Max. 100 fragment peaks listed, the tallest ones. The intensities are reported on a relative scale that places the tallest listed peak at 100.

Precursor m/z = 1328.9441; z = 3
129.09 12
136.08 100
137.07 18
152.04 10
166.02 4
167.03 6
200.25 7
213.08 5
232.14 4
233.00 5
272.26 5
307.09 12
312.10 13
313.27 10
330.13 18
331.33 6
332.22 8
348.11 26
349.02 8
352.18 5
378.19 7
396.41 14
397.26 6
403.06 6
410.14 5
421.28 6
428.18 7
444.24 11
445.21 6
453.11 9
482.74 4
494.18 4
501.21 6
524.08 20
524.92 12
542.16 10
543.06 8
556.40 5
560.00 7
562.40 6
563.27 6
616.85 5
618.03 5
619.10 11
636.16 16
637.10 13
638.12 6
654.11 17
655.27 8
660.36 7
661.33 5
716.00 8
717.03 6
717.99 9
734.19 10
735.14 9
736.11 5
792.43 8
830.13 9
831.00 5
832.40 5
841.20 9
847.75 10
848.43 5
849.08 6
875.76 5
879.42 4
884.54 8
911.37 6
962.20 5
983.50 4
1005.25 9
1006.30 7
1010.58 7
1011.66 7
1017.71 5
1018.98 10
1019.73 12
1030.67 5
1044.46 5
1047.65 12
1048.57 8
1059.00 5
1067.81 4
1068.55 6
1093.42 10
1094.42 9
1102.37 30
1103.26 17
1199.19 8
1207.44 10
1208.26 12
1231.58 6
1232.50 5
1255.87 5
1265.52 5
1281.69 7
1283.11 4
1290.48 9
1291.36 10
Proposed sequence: IAKT(ph)PS(ph)PPEEPS(ph)PLPS(ph)PTASPNHTLAPASPAPVRPR, 65%; alternatively IAKT(ph)PS(ph)PPEEPS(ph)PLPSPTAS(ph)PNHTLAPASPAPVRPR, 15%; alternatively IAKT(ph)PS(ph)PPEEPSPLPS(ph)PTAS(ph)PNHTLAPASPAPVRPR, 5%
The fragments leave the site open.
From protein: Amphiphysin (Amph, Q7TQF7); Protein positions: 257-292
Ions assigned (top candidate): 272.26 is y2 +PR, 792.43 is y7, 879.42 is y8 +S, 1047.65 is y10 +PA, 1231.58 is y12 +LA, 841.20 is y16^2, 884.54 is y17^2 +S, 1018.98 is y20^2 +PTA, 494.18 is b4, 396.41 is b4-H3PO4, 660.36 is b6-H3PO4, 983.50 is b9-H3PO4, 1102.37 is y21^2 or y22-H3PO4^2, 1207.44 is y24-H3PO4^2 or y23^2, 1048.57 is y10+i, 1232.50 is y12+i

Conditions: The sample under study is from Mus musculus. The spectra were recorded on Orbitrap Fusion Lumos. MS2 resolution: low (0.5 m/z tolerance).